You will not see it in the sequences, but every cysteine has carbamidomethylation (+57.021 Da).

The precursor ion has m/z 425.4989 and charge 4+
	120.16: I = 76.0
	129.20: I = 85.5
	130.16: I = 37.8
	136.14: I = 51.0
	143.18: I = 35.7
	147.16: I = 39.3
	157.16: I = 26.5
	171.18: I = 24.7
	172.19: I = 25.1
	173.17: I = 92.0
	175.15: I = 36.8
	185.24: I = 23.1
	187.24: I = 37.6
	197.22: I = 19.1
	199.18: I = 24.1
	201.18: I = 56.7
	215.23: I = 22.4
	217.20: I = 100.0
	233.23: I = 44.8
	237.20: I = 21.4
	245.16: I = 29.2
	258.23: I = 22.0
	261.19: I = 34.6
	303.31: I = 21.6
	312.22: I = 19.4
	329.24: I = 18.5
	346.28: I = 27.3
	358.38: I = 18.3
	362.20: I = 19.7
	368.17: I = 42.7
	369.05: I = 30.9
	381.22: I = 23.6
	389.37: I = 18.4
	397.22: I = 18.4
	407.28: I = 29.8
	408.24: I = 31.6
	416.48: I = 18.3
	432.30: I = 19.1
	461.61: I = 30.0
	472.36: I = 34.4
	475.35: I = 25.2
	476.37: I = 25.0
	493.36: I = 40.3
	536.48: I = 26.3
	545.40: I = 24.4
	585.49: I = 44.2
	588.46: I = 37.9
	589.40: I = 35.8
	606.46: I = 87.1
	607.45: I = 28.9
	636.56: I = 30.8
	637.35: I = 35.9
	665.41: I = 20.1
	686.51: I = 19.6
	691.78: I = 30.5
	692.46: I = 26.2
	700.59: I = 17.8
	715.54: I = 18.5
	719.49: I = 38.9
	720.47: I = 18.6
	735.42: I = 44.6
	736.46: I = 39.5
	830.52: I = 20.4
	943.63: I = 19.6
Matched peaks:
175.15: y1 +R
303.31: y2 +K
432.30: y3 +E
545.40: y4 +L
715.54: y6 +GL
830.52: y7 +D
943.63: y8 +L
472.36: y8++
536.48: y9++ +K
636.56: y11++ +AE
700.59: y12++ +Q
201.18: b2 +TV
157.16: y1-H2O
173.17: a2
358.38: y6++ or y9+++
Proposed sequence: TVVQAEKLDGLLEKR
Assignment confidence: confident
Modified residues: none | Error: -0.6 ppm | Matched intensity: 22% | Protein: Adenylate kinase (A0A913Y9L5) | Species: Exaiptasia diaphana | Observed mass: 1697.966 Da | Order taken from the database: T1-V2, A5-E6, G10-L11

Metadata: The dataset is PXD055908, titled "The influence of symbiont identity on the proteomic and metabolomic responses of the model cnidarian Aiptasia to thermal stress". Source organism: Exaiptasia diaphana. Recorded for this sample: material: host tissue fraction (symbionts removed). The sample was digested using trypsin. Instrument: Orbitrap Fusion Lumos (fragmentation by HCD). Fragment tolerance: 0.5 m/z.